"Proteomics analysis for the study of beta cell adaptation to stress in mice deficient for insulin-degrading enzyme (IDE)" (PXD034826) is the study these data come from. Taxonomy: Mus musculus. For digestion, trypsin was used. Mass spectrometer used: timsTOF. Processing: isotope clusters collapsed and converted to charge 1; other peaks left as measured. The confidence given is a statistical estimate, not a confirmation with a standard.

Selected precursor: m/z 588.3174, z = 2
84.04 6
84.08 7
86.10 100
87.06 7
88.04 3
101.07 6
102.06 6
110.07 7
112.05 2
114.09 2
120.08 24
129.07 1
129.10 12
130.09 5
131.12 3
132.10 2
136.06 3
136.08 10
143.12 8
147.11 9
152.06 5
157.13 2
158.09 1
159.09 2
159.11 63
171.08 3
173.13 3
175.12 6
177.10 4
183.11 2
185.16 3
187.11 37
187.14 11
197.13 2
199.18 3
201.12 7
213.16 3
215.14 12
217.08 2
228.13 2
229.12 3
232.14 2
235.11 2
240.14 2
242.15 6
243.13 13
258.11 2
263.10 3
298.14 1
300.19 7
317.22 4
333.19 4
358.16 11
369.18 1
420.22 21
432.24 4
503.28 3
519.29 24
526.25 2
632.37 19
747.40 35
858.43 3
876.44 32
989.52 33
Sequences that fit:
1) SVLEDLVSTGR (0.99)
Mass error: +0.7 ppm
Matched intensity: 72%
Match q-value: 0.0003
Protein match: E3 UFM1-protein ligase 1 (Ufl1, Q8CCJ3)
Taxon: Mus musculus
Termini: one end was not made by the enzyme
Order not shown by the fragments: S1-V2
Fragment annotation:
| m/z | ion |
|---|---|
| 84.04 | Imm-E-H2O |
| 86.10 | Imm-L/I |
| 88.04 | Imm-D |
| 102.06 | Imm-E |
| 158.09 | y1-NH3 |
| 159.11 | a2 |
| 175.12 | y1 |
| 185.16 | int(VL-CO) |
| 187.11 | b2 |
| 201.12 | int(DL-CO) |
| 213.16 | int(VL) |
| 215.14 | int(LE-CO) |
| 229.12 | int(DL) |
| 232.14 | y2 |
| 243.13 | int(LE) |
| 300.19 | b3 |
| 333.19 | y3 |
| 358.16 | int(LED) |
| 420.22 | y4 |
| 519.29 | y5 |
| 526.25 | b5-H2O |
| 632.37 | y6 |
| 747.40 | y7 |
| 858.43 | y8-H2O |
| 876.44 | y8 |
| 989.52 | y9 |